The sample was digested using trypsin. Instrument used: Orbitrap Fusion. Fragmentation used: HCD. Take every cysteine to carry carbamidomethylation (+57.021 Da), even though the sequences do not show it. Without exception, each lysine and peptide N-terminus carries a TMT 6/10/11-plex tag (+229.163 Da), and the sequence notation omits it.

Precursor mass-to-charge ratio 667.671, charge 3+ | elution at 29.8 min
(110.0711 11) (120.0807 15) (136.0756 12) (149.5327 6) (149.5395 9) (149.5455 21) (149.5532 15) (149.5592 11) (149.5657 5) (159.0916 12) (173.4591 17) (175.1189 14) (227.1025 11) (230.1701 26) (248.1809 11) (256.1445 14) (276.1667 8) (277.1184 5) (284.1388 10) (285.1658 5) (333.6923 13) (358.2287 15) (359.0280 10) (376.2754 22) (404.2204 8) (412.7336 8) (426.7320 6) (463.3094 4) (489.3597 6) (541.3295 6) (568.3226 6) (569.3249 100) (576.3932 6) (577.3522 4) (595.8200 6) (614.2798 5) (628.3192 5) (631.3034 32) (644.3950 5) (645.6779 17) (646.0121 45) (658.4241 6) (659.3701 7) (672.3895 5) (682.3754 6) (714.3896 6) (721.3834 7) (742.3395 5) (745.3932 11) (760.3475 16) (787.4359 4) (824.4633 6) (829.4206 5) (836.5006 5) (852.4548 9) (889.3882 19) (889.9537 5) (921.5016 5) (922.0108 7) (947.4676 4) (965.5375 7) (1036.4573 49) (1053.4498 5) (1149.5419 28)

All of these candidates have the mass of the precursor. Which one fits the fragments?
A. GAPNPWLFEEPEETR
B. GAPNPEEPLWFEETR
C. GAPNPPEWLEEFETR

Candidate A: GAPNPWLFEEPEETR.

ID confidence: near certain, 99%
Peak labels:
m/z 120.0807: F immonium
m/z 159.0916: W immonium
m/z 175.1189: y1
m/z 227.1025: internal EP
m/z 230.1701: whole tag
m/z 256.1445: internal PW-CO
m/z 276.1667: y2
m/z 277.1184: internal FE
m/z 284.1388: internal PW
m/z 358.2287: b2
m/z 541.3295: a4
m/z 569.3249: b4
m/z 614.2798: y5-NH3
m/z 631.3034: y5
m/z 742.3395: y6-H2O
m/z 760.3475: y6
m/z 824.4633: a6
m/z 852.4548: b6
m/z 889.3882: y7
m/z 965.5375: b7
m/z 1036.4573: y8
m/z 1149.5419: y9